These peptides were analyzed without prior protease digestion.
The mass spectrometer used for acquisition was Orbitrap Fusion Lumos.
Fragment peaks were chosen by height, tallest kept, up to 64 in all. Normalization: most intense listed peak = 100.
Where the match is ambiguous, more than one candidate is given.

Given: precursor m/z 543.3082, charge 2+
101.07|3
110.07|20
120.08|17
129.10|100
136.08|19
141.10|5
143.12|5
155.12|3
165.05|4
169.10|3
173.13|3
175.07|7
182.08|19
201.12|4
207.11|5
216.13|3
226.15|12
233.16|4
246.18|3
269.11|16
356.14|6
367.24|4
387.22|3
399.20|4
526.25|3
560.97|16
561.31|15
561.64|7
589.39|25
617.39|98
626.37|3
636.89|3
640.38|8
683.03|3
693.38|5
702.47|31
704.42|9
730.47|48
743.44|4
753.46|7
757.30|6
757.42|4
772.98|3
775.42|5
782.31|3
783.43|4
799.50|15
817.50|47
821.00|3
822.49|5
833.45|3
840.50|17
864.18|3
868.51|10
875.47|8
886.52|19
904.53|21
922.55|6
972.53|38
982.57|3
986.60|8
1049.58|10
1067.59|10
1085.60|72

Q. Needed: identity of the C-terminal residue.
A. Tyrosine (Y)

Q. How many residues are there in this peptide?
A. A total of 9 residues.

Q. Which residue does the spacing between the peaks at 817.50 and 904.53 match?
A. The gap equals 87.03 and corresponds to serine (S), which has a residue mass of 87.03.

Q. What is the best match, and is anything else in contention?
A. LPRLHISSY (prob. 0.99)

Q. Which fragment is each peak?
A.
- imm(H), 110.07
- imm(Y), 136.08
- int IS-CO, 173.13
- int SS, 175.07
- y1, 182.08
- int IS, 201.12
- y2, 269.11
- y3, 356.14
- b3, 367.24
- a5, 589.39
- b5, 617.39
- a6, 702.47
- int PRLHIS, 704.42
- b6, 730.47
- b7-H2O, 799.50
- b7, 817.50
- y7, 875.47
- b8-H2O, 886.52
- b8, 904.53
- y8, 972.53

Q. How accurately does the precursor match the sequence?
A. The theoretical value, m/z 543.3087, yields a relative error of -1.0 ppm.

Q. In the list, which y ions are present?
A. y1, y2, y3, y7 and y8.

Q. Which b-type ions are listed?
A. b3, b5, b6, b7 and b8.

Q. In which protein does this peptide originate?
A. Protein broad-minded (TBC1D32, Q96NH3, Homo sapiens), residues 1102 to 1110.